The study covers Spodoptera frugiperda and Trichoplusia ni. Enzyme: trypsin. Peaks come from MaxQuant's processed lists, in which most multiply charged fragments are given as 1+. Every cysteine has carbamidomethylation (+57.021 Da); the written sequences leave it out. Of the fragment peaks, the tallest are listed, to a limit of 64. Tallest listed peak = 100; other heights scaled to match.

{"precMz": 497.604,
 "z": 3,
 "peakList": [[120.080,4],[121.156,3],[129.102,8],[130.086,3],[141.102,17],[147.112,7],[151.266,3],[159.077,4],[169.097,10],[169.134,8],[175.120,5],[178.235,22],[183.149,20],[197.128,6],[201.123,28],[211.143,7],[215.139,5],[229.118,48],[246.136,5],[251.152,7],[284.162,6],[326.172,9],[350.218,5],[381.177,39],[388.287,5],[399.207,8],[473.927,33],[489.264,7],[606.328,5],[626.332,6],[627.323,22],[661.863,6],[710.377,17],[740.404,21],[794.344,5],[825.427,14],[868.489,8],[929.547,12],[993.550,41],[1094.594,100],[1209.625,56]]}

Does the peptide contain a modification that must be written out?
No, none.

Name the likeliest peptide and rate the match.
APIDPEKLEVHSR
How sure: high, 99%
Alternative assignments: none close

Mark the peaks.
[(141.10, "a2"), (169.10, "b2"), (175.12, "y1"), (183.15, "internal-PI-CO"), (201.12, "internal-ID-CO"), (211.14, "internal-PI"), (229.12, "internal-ID"), (326.17, "internal-PID"), (399.21, "y3"), (473.93, "y12^3"), (606.33, "b11-H2O^2"), (627.32, "y5"), (661.86, "y11^2"), (710.38, "y12^2"), (740.40, "y6"), (868.49, "y7"), (1094.59, "y9"), (1209.63, "y10")]